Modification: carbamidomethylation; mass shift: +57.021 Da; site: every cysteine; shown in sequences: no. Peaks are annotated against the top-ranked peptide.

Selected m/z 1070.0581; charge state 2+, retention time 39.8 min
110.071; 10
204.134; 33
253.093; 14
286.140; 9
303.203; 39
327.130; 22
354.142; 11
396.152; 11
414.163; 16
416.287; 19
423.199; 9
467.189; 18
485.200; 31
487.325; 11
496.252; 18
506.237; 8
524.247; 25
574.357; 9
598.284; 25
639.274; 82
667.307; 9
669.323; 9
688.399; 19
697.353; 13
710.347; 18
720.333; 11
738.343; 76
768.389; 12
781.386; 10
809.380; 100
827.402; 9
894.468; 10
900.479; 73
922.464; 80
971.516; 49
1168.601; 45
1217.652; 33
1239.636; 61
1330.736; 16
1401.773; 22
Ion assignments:
mz,ion
204.13,y2
303.20,y3
416.29,y4
487.33,y5
574.36,y6
688.40,y7
900.48,y9
971.52,y10
1217.65,y12
1330.74,y13
1401.77,y14
286.14,b3
524.25,b5
639.27,b6
738.34,b7
809.38,b8
922.46,b9
1168.60,b11
1239.64,b12
506.24,b5-H2O
720.33,b7-H2O
496.25,a5
710.35,a7
781.39,a8
894.47,a9
253.09,int HD
327.13,int PDN
354.14,int THD
414.16,int PDNS
423.20,int HDVA
485.20,int PDNSA
598.28,int PDNSAI
110.07,immonium H
Ranking:
1) AAE(me)THDVAIFVAPDNSAIVGK: 85%
PTMs: methylation on E3 | Molecular formula: C95H151N25O31 | Monoisotopic mass: 2138.1008 Da | Share of listed intensity explained: 93% | Backbone bonds with an ion: 14 of 20 | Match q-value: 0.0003 | Measured neutral mass: 2138.102 Da | Stretches of unproven order: A1-E3, T4-H5, F10-V11, P13-D14, G20-K21

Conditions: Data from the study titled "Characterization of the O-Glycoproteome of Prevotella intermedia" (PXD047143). The analysed material came from Prevotella intermedia ATCC 25611 = DSM 20706. Sample conditions: strain: ATCC 25611. The protease used was trypsin. Spectrometer: Orbitrap Fusion Lumos.